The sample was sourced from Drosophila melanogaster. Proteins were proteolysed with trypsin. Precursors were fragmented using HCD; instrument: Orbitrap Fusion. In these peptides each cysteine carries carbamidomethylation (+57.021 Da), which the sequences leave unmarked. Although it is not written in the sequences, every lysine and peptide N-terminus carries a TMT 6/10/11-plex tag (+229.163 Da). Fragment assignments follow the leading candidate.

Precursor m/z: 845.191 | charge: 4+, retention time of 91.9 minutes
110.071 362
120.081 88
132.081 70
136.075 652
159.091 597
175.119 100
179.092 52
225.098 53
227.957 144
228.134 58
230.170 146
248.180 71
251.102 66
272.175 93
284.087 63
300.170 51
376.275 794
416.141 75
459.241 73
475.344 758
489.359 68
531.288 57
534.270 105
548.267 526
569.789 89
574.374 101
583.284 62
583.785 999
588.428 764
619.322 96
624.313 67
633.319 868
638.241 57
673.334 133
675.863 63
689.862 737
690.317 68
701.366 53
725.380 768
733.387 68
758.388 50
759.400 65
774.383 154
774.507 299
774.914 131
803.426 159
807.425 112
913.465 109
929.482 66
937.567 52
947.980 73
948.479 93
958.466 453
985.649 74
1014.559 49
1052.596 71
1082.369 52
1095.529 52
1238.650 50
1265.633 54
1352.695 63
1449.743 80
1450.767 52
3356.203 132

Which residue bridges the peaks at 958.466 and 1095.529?
Measured gap 137.063 versus residue mass 137.059: a match to histidine (H).

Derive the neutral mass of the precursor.
3376.735 Da, found by subtracting 1.00728 from the m/z and multiplying the difference by 4.

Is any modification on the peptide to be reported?
No reportable modification.

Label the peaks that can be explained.
b9^2 583.79, b10^2 633.32, y1 376.28, b12^2 725.38, y3 588.43, y2 475.34, b11^2 689.86, Y immonium 136.08, W immonium 159.09, b8^2 548.27, b7 958.47, H immonium 110.07, y4 774.51, b14^2 803.43, tag ion 230.17, b4 673.33, b13^2 774.91, y20^3 807.43, b16^2 913.47, b17-H2O^2 iso1 948.48, internal-WL-CO 272.18, b12 1449.74, internal-NGED 416.14, b17-H2O^2 947.98, b2 459.24, y6 1052.60, b10-H2O^2 624.31, y9 1352.70, internal-IN 228.13, b10 1265.63, b8 1095.53, y5 937.57, internal-WL 300.17, y8 1238.65

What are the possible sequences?
NDVDGLDHAVLAVGYGSINGEDYWLVK [high]

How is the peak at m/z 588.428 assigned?
At m/z 588.428: y3, corresponding to the last 3 residues (LVK), charge 1+.

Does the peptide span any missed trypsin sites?
Count: 0.